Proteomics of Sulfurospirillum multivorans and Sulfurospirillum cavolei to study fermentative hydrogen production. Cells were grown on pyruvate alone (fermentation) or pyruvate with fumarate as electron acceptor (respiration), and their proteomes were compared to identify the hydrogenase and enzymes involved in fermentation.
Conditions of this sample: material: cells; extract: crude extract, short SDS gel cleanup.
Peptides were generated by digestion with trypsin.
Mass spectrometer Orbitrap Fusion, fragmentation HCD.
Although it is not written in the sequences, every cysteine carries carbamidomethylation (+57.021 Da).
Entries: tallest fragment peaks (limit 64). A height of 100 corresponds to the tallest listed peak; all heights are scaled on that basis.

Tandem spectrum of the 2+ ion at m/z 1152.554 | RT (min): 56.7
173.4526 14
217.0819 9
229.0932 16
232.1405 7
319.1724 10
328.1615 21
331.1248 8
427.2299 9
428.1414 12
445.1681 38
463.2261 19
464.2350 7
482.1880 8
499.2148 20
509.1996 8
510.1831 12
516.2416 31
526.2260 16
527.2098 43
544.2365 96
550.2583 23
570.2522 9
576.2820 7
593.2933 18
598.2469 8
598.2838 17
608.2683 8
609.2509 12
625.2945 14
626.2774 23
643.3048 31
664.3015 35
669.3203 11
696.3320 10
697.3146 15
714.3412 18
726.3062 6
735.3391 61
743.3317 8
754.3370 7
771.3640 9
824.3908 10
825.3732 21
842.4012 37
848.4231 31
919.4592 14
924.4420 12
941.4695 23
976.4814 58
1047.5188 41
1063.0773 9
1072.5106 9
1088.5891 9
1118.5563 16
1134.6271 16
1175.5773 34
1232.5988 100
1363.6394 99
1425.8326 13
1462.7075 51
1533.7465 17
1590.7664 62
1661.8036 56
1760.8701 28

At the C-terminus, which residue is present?
It is arginine (R).

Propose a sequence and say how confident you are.
SENNVVAGAVMGGAAGAIANSGSSGR
Probability: 99%

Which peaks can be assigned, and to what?
1232.60 [y15] | 1363.64 [y16] | 544.24 [b5] | 1590.77 [y19] | 735.34 [y8] | 976.48 [y11] | 1661.80 [y20] | 1462.71 [y17] | 527.21 [b5-NH3] | 1047.52 [y12] | 445.17 [b4] | 842.40 [b9] | 664.30 [y7] | 1175.58 [y14] | 643.30 [b6] | 848.42 [y9] | 516.24 [a5] | 1760.87 [y21] | 941.47 [b10] | 550.26 [y6] | 626.28 [b6-NH3] | 328.16 [int NNV] | 825.37 [b9-NH3] | 463.23 [y5] | 714.34 [b7] | 1533.75 [y18] | 526.23 [b5-H2O] | 1118.56 [y13] | 229.09 [int NN] | 697.31 [b7-NH3] | 625.29 [b6-H2O] | 919.46 [y10] | 428.14 [b4-NH3] | 924.44 [b10-NH3] | 319.17 [y3] | 824.39 [b9-H2O] | 696.33 [b7-H2O] | 427.23 [int NNVV] | 771.36 [b8] | 1072.51 [b11] | 217.08 [b2] | 331.12 [b3] | 754.34 [b8-NH3] | 232.14 [y2]

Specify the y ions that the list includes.
y2, y3, y5, y6, y7, y8, y9, y10, y11, y12, y13, y14, y15, y16, y17, y18, y19, y20 and y21.